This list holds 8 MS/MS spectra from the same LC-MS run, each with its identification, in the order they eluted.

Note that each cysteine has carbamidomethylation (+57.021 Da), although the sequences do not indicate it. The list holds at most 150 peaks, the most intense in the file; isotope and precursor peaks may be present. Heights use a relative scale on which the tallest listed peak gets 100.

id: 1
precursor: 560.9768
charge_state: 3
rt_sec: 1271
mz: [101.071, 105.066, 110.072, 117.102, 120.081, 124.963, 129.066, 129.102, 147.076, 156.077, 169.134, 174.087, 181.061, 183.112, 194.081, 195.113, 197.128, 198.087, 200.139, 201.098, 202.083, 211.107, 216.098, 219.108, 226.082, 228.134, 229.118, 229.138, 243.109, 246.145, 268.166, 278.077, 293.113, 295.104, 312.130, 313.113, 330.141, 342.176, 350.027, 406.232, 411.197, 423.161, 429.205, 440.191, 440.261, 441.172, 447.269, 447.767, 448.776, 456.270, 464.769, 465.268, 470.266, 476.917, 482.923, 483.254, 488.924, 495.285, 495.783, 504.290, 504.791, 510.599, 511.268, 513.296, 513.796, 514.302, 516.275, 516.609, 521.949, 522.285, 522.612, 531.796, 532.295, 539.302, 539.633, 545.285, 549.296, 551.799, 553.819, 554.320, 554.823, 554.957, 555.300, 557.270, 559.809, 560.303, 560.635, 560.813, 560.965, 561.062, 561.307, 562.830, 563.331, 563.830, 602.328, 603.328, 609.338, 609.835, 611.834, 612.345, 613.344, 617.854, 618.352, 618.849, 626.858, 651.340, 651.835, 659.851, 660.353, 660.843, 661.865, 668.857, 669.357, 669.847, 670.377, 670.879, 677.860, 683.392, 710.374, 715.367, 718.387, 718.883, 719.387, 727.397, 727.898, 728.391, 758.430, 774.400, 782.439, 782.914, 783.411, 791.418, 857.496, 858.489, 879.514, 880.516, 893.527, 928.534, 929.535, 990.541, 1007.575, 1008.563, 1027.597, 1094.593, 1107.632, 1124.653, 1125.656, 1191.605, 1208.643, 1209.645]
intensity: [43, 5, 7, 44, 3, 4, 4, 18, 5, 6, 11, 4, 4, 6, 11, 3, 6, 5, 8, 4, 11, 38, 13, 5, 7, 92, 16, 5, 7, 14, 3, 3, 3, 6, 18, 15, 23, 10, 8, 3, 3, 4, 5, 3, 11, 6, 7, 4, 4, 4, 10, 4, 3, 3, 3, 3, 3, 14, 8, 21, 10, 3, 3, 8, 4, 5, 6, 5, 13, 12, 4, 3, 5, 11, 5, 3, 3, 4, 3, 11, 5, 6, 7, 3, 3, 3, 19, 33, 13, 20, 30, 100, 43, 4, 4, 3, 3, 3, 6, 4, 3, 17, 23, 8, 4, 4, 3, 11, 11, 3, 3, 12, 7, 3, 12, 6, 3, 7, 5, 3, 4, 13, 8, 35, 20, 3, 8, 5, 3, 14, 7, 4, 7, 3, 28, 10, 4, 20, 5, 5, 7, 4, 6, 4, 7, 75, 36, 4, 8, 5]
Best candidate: VQNSQPVAVRGGGGKQV
Certainty: very high, 99%
Peak annotations:
imm(Q): 101.071
internal-PV-CO: 169.134
internal-NS-CO: 174.087
internal-PV: 197.128
internal-SQ-H2O: 198.087
a2: 200.139
internal-NS: 202.083
b2-NH3: 211.107
internal-SQ: 216.098
b2: 228.134
y2-NH3: 229.118
b2 isotope: 229.138
internal-QN: 243.109
y2: 246.145
internal-PVA: 268.166
internal-QNS-H2O: 312.130
internal-QNS: 330.141
b3: 342.176
b4-H2O: 411.197
b4: 429.205
y10²⁺: 464.769
y10²⁺ isotope: 465.268
b10-NH3²⁺: 531.796
y12-NH3²⁺: 554.320
y12-NH3²⁺ isotope: 554.823
p-NH3³⁺: 555.300
b5: 557.270
y12²⁺: 562.830
y12²⁺ isotope: 563.331
y12²⁺ 2nd isotope: 563.830
y7: 602.328
y7 isotope: 603.328
y13-NH3²⁺: 618.352
y13-NH3²⁺ isotope: 618.849
y13²⁺: 626.858
y14-NH3²⁺: 661.865
y14²⁺: 670.377
y14²⁺ isotope: 670.879
b15²⁺: 718.387
y15-NH3²⁺: 718.883
y15-NH3²⁺ isotope: 719.387
y15²⁺: 727.397
y15²⁺ isotope: 727.898
y8: 758.430
y16-NH3²⁺: 782.914
y16-NH3²⁺ isotope: 783.411
y16²⁺: 791.418
y9: 857.496
y10: 928.534
y10 isotope: 929.535
y11: 1027.597
y12-NH3: 1107.632
y12: 1124.653
y12 isotope: 1125.656

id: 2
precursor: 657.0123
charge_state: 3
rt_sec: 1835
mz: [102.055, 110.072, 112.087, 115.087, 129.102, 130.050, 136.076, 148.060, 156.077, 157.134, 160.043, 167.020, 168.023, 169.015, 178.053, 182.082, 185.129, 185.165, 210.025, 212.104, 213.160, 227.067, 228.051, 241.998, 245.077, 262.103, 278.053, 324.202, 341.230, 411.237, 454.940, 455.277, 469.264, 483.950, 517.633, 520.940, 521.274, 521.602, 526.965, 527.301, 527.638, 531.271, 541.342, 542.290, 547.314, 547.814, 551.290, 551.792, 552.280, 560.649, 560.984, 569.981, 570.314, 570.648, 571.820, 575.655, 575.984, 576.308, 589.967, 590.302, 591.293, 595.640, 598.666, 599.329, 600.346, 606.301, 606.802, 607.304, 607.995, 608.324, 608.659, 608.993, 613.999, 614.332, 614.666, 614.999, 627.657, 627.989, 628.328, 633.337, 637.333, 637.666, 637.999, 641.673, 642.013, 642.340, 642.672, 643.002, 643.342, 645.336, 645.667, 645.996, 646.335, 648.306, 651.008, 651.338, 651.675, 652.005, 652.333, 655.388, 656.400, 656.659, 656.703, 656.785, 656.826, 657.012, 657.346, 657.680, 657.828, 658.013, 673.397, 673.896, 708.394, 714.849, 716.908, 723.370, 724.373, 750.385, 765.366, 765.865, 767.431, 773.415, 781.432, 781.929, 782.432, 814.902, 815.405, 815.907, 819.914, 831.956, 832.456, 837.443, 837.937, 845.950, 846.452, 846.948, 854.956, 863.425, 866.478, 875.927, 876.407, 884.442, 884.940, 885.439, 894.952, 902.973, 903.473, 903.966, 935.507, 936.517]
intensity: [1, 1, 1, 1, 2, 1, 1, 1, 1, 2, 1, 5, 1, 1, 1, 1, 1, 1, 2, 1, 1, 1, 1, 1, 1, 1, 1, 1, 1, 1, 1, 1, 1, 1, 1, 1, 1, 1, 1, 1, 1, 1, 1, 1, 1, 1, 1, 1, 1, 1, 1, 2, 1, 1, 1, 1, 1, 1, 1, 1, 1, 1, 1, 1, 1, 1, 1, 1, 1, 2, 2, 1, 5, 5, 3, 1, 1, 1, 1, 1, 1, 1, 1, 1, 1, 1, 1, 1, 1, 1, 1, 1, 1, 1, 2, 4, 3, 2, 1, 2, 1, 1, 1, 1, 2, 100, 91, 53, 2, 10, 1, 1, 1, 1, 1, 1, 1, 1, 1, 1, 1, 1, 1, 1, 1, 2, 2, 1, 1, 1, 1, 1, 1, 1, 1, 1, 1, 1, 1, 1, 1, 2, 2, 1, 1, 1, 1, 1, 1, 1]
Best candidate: AIRVTNPNARLRSEENE
Certainty: very high, 99%
Peak annotations:
imm(E): 102.055
imm(R-NH3): 112.087
y1-H2O: 130.050
y1: 148.060
a2: 157.134
b2: 185.129
y2-NH3: 245.077
y2: 262.103
b3-NH3: 324.202
b3: 341.230
b9²⁺: 469.264
b5: 541.342
b10²⁺: 547.314
b10²⁺ isotope: 547.814
y9²⁺: 552.280
y15³⁺: 595.640
y16³⁺: 633.337
p-H2O³⁺: 651.008
p-NH3³⁺: 651.338
p-NH3³⁺ isotope: 651.675
p-NH3³⁺ 2nd isotope: 652.005
p-NH3³⁺ 3rd isotope: 652.333
b6: 655.388
p³⁺: 657.012
p³⁺ isotope: 657.346
p³⁺ 2nd isotope: 657.680
p³⁺ 3rd isotope: 658.013
b12-NH3²⁺: 673.397
b12-NH3²⁺ isotope: 673.896
y12²⁺: 714.849
b13-NH3²⁺: 716.908
y13²⁺: 765.366
y13²⁺ isotope: 765.865
b14-NH3²⁺: 781.432
b14-NH3²⁺ isotope: 781.929
b14-NH3²⁺ 2nd isotope: 782.432
y14²⁺: 814.902
y14²⁺ isotope: 815.405
y14²⁺ 2nd isotope: 815.907
b15-NH3²⁺: 845.950
b15-NH3²⁺ isotope: 846.452
b15-NH3²⁺ 2nd isotope: 846.948
b8: 866.478
y7: 876.407
y15-NH3²⁺: 884.442
y15-NH3²⁺ isotope: 884.940
y15-NH3²⁺ 2nd isotope: 885.439
b16-NH3²⁺: 902.973
b16-NH3²⁺ isotope: 903.473

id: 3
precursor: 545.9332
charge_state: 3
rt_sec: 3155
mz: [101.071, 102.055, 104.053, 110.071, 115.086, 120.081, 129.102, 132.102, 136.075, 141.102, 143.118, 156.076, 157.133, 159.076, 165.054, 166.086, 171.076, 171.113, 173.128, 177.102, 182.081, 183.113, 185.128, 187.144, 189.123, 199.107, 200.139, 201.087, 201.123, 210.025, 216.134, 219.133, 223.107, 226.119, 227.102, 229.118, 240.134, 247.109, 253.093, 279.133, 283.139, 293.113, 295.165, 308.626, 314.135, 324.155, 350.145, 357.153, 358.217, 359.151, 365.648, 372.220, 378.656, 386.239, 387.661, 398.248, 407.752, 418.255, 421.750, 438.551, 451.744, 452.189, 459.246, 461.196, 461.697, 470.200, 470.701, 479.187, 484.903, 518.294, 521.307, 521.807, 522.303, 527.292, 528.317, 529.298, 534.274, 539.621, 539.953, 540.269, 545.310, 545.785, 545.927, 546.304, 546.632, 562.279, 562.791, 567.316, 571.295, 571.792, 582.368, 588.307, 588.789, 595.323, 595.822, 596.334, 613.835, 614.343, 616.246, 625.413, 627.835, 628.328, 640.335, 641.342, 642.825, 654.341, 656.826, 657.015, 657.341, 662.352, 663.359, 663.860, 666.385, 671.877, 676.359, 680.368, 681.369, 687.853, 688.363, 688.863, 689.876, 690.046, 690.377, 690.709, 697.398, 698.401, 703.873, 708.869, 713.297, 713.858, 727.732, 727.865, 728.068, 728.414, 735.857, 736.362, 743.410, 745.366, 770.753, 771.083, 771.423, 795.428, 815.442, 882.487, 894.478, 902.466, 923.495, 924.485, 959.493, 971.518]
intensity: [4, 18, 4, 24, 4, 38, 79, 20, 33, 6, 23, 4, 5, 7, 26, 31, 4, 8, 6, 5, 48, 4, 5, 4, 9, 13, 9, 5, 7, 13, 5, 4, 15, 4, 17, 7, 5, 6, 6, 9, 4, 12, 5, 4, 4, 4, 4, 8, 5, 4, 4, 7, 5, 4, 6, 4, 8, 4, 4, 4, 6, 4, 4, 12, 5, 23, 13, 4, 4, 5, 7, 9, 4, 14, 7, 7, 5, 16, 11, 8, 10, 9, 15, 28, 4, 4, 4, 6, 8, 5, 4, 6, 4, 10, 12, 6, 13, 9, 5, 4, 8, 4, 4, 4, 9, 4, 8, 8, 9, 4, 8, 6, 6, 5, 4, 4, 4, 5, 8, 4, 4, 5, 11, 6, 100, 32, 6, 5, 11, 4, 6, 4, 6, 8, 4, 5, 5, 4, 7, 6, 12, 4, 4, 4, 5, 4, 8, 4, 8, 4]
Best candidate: GLARIADPEHDHTGF
Certainty: high, 90%
Peak annotations:
imm(E): 102.055
imm(H): 110.071
imm(F): 120.081
a2: 143.118
y1: 166.086
b2: 171.113
y2: 223.107
y3: 324.155
y6²⁺: 357.153
b4: 398.248
y8-H2O²⁺: 461.196
y8-H2O²⁺ isotope: 461.697
y8²⁺: 470.200
y8²⁺ isotope: 470.701
internal-DPEH: 479.187
b6: 582.368
internal-PEHDH: 616.246
b12²⁺: 656.826
b7-NH3: 680.368
b7: 697.398
b7 isotope: 698.401
y6: 713.297
b14²⁺: 735.857
b14²⁺ isotope: 736.362
b9: 923.495

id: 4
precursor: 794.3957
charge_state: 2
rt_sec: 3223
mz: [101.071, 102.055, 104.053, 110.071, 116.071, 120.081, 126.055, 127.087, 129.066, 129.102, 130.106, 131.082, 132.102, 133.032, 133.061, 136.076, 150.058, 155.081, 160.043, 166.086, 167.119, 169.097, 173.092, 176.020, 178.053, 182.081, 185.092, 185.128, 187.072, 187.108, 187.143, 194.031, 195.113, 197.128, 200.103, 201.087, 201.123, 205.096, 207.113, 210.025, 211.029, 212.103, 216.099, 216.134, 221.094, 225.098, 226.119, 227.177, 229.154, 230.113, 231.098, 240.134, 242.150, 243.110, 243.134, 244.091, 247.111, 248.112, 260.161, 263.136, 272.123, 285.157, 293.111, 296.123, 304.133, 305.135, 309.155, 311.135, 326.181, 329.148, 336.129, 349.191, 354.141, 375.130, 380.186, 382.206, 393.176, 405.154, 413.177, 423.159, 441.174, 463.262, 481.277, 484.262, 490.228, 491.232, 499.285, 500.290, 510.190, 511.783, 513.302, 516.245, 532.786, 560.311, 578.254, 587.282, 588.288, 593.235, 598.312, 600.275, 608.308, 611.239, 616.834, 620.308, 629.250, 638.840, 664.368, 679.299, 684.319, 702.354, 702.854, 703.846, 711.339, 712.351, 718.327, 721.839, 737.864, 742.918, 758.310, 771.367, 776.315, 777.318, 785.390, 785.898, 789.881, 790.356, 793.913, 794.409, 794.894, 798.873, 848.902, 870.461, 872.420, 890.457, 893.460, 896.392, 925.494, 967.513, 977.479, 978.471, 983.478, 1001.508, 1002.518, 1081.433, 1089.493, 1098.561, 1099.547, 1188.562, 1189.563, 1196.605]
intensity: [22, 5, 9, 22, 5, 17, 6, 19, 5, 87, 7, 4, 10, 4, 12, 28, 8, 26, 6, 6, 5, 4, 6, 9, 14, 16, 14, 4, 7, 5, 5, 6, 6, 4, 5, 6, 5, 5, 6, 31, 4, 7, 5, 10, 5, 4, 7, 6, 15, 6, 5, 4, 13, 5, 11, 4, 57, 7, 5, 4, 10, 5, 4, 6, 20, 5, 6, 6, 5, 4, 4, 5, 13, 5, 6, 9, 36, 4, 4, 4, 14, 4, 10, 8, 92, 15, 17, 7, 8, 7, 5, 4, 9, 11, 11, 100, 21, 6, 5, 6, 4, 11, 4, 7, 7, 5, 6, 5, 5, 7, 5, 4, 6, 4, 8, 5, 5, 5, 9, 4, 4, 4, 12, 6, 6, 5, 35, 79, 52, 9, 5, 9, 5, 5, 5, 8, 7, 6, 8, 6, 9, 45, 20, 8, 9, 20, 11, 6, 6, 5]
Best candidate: [Acetyl]-AASKVKQDMPPPGGY
Certainty: very high, 99%
Peak annotations:
imm(Q): 101.071
imm(M): 104.053
imm(Y): 136.076
y1: 182.081
b2: 185.092
internal-PGG: 212.103
b3: 272.123
y3: 296.123
internal-PPGG: 309.155
internal-QDM: 375.130
b4-H2O: 382.206
y4: 393.176
b5-H2O: 481.277
y5: 490.228
y5 isotope: 491.232
b5: 499.285
b5 isotope: 500.290
y6: 587.282
y6 isotope: 588.288
b11²⁺: 598.312
y13²⁺: 702.354
y13²⁺ isotope: 702.854
y7: 718.327
y14²⁺: 737.864
p-H2O²⁺: 785.390
p-H2O²⁺ isotope: 785.898
b8: 870.461
b9: 1001.508
b9 isotope: 1002.518
y10: 1089.493
b10: 1098.561
y11: 1188.562
y11 isotope: 1189.563

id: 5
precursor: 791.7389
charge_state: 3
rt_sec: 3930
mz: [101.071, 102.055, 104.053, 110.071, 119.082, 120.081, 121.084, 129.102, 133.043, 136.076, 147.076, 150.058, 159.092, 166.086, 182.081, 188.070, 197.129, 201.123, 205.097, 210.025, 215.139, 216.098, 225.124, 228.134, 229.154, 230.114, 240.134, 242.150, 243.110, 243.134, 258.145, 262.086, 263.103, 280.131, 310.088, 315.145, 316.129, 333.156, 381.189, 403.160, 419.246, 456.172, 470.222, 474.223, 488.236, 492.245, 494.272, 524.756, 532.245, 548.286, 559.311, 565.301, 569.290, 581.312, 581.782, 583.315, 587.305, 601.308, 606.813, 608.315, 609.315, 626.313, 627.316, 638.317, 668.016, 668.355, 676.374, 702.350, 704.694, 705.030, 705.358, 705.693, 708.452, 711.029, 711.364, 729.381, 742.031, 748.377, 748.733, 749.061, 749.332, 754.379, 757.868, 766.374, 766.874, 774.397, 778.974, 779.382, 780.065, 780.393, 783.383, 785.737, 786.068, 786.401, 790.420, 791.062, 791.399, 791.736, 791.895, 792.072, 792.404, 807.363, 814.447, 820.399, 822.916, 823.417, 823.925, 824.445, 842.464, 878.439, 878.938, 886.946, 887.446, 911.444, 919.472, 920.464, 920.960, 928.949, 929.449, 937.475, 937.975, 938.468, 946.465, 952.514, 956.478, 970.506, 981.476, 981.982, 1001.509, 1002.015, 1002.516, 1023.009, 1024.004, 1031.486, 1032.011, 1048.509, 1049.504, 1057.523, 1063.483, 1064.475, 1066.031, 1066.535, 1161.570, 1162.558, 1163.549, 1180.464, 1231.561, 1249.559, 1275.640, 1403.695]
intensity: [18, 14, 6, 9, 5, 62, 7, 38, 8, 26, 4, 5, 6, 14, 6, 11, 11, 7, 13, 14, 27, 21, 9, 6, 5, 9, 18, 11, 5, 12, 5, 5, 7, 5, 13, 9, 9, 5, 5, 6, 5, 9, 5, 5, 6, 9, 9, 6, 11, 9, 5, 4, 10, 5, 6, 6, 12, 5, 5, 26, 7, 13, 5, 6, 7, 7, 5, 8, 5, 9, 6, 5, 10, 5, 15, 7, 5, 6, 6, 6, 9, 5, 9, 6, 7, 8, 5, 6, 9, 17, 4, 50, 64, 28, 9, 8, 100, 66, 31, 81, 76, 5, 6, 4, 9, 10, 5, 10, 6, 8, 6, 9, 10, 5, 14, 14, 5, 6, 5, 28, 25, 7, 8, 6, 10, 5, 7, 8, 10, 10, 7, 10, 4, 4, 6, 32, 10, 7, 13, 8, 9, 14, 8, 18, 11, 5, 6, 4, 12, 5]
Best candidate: ELEKTQLQQNIEENKERML
Certainty: very high, 99%
Peak annotations:
imm(Q): 101.071
a1: 102.055
imm(M): 104.053
a2: 215.139
b2-H2O: 225.124
b2: 243.134
y3: 419.246
y8²⁺: 524.756
y4: 548.286
b5-H2O: 583.315
b5: 601.308
b10²⁺: 606.813
y10²⁺: 638.317
y16³⁺: 668.016
y16³⁺ isotope: 668.355
y5: 676.374
y11²⁺: 702.350
y17³⁺: 711.029
b6-H2O: 711.364
b6: 729.381
y12-NH3²⁺: 757.868
y12²⁺: 766.374
y12²⁺ isotope: 766.874
b13-H2O²⁺: 783.383
p-H2O³⁺: 785.737
p-H2O³⁺ isotope: 786.068
p-H2O³⁺ 2nd isotope: 786.401
p³⁺: 791.736
p³⁺ isotope: 792.072
p³⁺ 2nd isotope: 792.404
y13²⁺: 822.916
y13²⁺ isotope: 823.417
y13²⁺ 2nd isotope: 823.925
b7-H2O: 824.445
b7: 842.464
y14-NH3²⁺: 878.439
y14-NH3²⁺ isotope: 878.938
y14²⁺: 886.946
y14²⁺ isotope: 887.446
y7: 919.472
y15-NH3²⁺: 928.949
y15-NH3²⁺ isotope: 929.449
y15²⁺: 937.475
y15²⁺ isotope: 937.975
b8-H2O: 952.514
b8: 970.506
y16²⁺: 1001.509
y16²⁺ isotope: 1002.015
y16²⁺ 2nd isotope: 1002.516
y8-NH3: 1031.486
y8: 1048.509
y8 isotope: 1049.504
y17-NH3²⁺: 1057.523
y17²⁺: 1066.031
y17²⁺ isotope: 1066.535
y9: 1161.570
y10: 1275.640
y11: 1403.695

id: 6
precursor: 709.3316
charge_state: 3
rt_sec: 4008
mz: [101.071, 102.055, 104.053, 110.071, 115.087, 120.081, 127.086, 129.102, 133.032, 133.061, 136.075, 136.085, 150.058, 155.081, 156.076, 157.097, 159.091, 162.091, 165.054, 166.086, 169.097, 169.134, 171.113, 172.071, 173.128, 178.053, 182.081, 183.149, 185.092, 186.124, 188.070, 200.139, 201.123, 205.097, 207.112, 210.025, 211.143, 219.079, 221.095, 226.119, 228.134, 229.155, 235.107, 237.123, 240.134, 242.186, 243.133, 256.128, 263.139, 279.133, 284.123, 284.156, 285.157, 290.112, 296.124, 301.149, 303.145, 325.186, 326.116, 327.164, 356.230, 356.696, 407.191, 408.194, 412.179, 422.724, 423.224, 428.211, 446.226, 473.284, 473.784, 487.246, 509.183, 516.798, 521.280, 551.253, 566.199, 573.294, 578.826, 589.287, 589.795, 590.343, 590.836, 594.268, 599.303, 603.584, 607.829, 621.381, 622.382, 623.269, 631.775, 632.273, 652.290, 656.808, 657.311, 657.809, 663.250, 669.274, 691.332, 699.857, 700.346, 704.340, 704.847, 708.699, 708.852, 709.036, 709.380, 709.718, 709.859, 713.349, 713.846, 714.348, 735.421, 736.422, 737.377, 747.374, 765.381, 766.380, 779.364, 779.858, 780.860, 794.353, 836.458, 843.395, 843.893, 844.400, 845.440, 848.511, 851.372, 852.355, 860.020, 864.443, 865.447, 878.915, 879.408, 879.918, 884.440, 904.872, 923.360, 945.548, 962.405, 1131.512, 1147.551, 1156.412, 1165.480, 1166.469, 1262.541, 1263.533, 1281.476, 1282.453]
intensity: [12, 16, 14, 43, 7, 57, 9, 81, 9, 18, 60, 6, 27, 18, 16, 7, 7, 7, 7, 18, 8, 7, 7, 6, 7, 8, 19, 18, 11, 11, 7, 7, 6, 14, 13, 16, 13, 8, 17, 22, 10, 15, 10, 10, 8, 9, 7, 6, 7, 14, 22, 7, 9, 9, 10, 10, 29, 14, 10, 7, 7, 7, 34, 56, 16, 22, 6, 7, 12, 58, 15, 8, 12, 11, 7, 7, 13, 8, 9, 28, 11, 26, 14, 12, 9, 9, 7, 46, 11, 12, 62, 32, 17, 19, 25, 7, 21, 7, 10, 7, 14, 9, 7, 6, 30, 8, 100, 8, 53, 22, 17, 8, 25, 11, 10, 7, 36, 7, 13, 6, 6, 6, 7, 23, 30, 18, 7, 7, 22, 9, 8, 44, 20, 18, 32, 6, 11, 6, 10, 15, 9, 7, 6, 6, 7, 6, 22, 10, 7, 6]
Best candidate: KYDGSTIVPGEQGAEYQHF
Certainty: very high, 99%
Peak annotations:
imm(Q): 101.071
imm(E): 102.055
imm(H): 110.071
imm(F): 120.081
imm(Y): 136.075
y1: 166.086
internal-PGE: 284.123
y2: 303.145
b3: 407.191
internal-PGEQ: 412.179
b5: 551.253
y4: 594.268
y11-NH3²⁺: 623.269
y11²⁺: 631.775
y11²⁺ isotope: 632.273
b6: 652.290
a7: 737.377
b7-H2O: 747.374
b7: 765.381
b7 isotope: 766.380
y14-H2O²⁺: 779.364
y6: 794.353
y7: 851.372
b8: 864.443
b8 isotope: 865.447
y8-NH3: 962.405
b11: 1147.551
y10: 1165.480
y11: 1262.541

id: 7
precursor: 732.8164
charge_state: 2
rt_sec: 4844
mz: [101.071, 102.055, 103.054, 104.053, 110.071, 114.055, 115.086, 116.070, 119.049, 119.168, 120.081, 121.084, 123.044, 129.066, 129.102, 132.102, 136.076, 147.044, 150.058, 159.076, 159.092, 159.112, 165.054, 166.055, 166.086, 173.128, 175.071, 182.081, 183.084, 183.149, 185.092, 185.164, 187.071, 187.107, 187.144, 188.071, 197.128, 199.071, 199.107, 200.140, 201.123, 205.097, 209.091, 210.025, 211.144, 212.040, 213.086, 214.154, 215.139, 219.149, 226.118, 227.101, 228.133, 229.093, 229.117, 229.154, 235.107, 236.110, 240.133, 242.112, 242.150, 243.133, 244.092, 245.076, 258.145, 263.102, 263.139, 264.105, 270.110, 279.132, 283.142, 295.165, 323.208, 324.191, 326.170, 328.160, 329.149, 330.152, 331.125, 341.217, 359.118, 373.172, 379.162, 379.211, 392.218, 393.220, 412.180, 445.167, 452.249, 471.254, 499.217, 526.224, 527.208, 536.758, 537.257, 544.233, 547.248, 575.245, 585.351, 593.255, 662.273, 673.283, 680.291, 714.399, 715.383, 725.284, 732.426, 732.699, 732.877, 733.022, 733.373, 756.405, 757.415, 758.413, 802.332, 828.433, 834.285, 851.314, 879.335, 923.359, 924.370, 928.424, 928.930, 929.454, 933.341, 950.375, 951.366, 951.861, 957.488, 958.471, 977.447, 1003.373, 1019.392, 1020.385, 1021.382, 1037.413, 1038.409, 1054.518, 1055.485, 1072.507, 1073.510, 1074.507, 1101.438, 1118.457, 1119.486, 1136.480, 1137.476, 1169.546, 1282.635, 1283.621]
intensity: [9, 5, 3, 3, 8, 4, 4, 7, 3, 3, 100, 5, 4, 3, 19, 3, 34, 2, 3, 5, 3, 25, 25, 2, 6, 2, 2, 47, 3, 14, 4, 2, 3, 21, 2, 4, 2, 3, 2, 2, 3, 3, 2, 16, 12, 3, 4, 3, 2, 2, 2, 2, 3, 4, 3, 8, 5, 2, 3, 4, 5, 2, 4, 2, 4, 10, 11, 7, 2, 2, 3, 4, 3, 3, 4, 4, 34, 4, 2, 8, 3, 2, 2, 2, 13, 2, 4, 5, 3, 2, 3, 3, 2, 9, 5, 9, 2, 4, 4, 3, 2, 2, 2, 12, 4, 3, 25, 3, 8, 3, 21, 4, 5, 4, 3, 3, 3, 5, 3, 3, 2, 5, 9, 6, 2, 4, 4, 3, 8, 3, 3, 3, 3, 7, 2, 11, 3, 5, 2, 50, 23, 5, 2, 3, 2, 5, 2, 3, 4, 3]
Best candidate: SVADGYSENNVFY
Certainty: very high, 99%
Peak annotations:
imm(E): 102.055
imm(F): 120.081
imm(F) isotope: 121.084
imm(Y): 136.076
a2: 159.112
y1: 182.081
y1 isotope: 183.084
b2: 187.107
b3-H2O: 240.133
internal-ADG: 244.092
b3: 258.145
internal-NNV: 328.160
y2: 329.149
y2 isotope: 330.152
internal-SEN: 331.125
b4: 373.172
b5-H2O: 412.180
internal-SENN: 445.167
b6-H2O: 575.245
b6: 593.255
b7-H2O: 662.273
b7: 680.291
b10-NH3: 1020.385
b10-NH3 isotope: 1021.382
b10: 1037.413
b10 isotope: 1038.409
b11: 1136.480
b11 isotope: 1137.476

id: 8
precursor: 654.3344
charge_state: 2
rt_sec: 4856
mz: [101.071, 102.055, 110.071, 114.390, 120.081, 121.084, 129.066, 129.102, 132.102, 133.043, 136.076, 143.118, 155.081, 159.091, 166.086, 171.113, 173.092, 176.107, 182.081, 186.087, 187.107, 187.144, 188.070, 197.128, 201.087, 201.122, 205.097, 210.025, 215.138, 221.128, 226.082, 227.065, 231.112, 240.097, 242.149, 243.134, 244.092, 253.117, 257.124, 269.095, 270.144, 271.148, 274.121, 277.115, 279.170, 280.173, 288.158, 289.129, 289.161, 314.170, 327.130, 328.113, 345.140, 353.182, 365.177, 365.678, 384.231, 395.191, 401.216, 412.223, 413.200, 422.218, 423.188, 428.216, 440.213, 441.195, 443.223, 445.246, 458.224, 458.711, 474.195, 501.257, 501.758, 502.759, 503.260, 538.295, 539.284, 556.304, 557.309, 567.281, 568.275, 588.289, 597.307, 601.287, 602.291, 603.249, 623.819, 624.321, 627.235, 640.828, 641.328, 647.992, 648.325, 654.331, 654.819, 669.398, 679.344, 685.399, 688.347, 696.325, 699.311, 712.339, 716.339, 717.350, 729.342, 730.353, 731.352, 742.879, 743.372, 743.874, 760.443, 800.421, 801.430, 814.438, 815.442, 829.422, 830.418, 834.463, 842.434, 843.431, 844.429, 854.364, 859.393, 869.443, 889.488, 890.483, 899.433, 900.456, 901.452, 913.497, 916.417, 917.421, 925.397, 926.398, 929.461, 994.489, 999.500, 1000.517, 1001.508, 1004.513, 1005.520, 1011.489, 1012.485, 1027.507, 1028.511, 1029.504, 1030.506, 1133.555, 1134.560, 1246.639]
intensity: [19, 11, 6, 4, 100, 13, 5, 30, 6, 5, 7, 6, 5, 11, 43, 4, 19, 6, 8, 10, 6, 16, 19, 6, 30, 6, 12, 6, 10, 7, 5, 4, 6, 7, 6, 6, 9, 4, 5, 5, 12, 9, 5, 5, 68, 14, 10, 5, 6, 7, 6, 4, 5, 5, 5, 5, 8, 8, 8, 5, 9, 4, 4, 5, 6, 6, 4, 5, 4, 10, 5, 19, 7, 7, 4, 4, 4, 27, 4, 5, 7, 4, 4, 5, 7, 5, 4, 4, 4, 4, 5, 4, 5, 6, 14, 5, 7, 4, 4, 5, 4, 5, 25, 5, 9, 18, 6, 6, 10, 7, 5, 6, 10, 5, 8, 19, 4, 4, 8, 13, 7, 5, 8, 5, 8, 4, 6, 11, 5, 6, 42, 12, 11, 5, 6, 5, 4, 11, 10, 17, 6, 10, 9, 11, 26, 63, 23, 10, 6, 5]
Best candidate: AELCKQEGIIF
Certainty: very high, 99%
Peak annotations:
imm(Q): 101.071
imm(E): 102.055
imm(F): 120.081
imm(F) isotope: 121.084
imm(C(cam)): 133.043
y1: 166.086
a2: 173.092
b2: 201.087
y2: 279.170
y2 isotope: 280.173
b3: 314.170
internal-QEGI: 428.216
internal-KQEG: 443.223
b8²⁺: 458.711
b5: 602.291
p²⁺: 654.331
b6-H2O: 712.339
b6: 730.353
b6 isotope: 731.352
y7: 834.463
b7: 859.393
b8: 916.417
b8 isotope: 917.421
a9: 1001.508
b9-H2O: 1011.489
b9-H2O isotope: 1012.485
b9: 1029.504
b9 isotope: 1030.506

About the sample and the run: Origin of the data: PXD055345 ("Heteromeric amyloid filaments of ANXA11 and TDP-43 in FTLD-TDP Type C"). Organism(s): Homo sapiens. The sample: material: prefrontal cortex, sarkosyl-insoluble filament extract; clinical group: FTLD-TDP type C; extract: sarkosyl-insoluble, chymotrypsin digest; fraction: 2. The digest was prepared with chymotrypsin. Acquisition details: instrument Q Exactive Plus, fragmentation HCD.